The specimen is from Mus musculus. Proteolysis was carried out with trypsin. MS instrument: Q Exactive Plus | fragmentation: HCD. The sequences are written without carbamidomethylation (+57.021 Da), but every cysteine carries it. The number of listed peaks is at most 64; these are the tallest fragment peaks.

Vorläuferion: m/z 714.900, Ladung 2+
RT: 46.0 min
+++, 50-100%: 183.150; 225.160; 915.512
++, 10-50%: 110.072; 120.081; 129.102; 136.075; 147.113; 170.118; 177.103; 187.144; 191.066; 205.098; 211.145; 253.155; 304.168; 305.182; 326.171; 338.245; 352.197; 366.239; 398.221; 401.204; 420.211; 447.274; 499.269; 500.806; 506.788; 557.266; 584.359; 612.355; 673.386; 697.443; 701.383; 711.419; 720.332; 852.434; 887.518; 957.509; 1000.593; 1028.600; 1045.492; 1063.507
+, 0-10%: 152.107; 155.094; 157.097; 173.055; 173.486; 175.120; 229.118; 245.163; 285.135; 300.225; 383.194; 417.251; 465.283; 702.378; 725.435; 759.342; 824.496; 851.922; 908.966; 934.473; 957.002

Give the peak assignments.
110.072 is H immonium, 120.081 is F immonium, 173.055 is y2-18, 177.103 is a2, 191.066 is y2, 205.098 is b2, 304.168 is b3, 326.171 is int. PLD, 383.194 is y4-18, 398.221 is int. LFH, 401.204 is y4, 417.251 is b4, 465.283 is int. HK(hib)I, 499.269 is int. FHK(hib), 612.355 is int. LFHK(hib), 673.386 is a6, 701.383 is b6, 887.518 is a7, 915.512 is b7, 1028.600 is b8

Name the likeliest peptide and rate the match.
GFVLFHK(hib)IPLDG
Confidence: 90%

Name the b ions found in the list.
b2, b3, b4, b6, b7 and b8.

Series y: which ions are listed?
y2 and y4.

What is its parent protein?
Isoform GP95-TRKB of BDNF/NT-3 growth factors receptor (Ntrk2, P15209-2), residues 465 to 476.